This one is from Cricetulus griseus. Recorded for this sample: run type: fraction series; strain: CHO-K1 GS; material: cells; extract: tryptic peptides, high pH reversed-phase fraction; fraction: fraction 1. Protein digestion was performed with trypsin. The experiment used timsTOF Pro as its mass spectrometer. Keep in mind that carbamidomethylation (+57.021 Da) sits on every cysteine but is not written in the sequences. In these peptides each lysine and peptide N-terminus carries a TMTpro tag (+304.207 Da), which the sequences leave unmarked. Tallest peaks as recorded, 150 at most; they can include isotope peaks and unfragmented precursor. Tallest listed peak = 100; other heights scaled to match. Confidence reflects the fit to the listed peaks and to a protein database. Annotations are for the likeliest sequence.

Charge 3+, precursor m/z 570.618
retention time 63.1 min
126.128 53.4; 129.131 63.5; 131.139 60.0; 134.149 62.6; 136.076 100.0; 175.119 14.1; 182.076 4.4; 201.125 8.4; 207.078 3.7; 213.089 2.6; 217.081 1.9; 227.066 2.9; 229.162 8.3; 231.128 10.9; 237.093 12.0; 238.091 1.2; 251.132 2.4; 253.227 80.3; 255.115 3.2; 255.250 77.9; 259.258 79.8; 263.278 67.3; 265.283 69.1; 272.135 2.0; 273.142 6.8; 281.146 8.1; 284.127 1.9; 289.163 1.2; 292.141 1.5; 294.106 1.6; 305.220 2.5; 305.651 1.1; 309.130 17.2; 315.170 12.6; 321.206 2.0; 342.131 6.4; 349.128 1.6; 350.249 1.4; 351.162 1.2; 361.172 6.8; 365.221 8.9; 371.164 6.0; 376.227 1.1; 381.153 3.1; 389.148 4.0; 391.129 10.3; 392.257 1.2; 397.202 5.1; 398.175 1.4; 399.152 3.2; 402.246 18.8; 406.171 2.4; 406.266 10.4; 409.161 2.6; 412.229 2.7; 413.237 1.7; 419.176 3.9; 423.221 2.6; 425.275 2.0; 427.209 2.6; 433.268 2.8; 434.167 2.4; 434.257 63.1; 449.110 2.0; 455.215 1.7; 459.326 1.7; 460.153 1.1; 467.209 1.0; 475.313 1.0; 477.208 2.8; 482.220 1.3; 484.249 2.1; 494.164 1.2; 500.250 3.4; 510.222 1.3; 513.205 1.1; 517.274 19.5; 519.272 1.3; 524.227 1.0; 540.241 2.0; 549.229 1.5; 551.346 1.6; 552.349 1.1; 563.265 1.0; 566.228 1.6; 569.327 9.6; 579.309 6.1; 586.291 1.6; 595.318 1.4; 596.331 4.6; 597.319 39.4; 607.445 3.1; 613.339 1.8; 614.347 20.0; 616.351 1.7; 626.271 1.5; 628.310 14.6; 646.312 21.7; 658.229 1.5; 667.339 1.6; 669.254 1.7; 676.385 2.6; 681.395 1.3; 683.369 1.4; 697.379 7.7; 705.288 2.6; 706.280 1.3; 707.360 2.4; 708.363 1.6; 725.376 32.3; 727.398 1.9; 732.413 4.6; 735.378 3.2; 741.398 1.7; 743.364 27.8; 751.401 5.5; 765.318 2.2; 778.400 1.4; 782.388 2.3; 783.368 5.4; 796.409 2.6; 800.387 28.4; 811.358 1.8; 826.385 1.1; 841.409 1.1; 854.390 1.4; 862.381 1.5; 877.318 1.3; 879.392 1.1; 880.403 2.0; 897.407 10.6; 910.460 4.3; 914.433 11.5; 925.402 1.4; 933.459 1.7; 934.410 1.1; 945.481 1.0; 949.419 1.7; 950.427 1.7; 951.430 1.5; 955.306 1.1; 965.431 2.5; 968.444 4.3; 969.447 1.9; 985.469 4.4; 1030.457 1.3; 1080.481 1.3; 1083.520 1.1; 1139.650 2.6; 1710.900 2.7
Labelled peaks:
| m/z | ion |
|---|---|
| 175.12 | y1 +R |
| 289.16 | y2 +N |
| 402.25 | y3 +L |
| 517.27 | y4 +D |
| 646.31 | y5 +E |
| 743.36 | y6 +P |
| 800.39 | y7 +G |
| 914.43 | y8 +N |
| 985.47 | y9 +A |
| 434.26 | b1 +E |
| 597.32 | b2 +Y |
| 725.38 | b3 +Q |
| 796.41 | b4 +A |
| 910.46 | b5 +N |
| 272.14 | y2-NH3 |
| 500.25 | y4-NH3 |
| 628.31 | y5-H2O |
| 782.39 | y7-H2O |
| 783.37 | y7-NH3 |
| 897.41 | y8-NH3 |
| 968.44 | y9-NH3 |
| 579.31 | b2-H2O |
| 707.36 | b3-H2O |
| 778.40 | b4-H2O |
| 406.27 | a1 |
| 697.38 | a3 |
| 342.13 | int(PED) |
| 371.16 | int(QANG) |
| 399.15 | int(GPED) |
| 455.22 | int(PEDL) |
| 477.21 | int(YQAN) |
| 136.08 | imm. Y |
| 126.13 | reporter ion |
| 129.13 | reporter ion |
| 131.14 | reporter ion |
| 134.15 | reporter ion |
| 708.36 | b3-H2O 13C |
| 969.45 | y9-NH3 13C |
Ranked matches:
1) EYQANGPEDLNR	secure, 99%
Monoisotopic mass: 1708.8341 Da
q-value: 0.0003
Taxon: Cricetulus griseus
Neutral mass: 1708.832 Da
Order taken from the database: none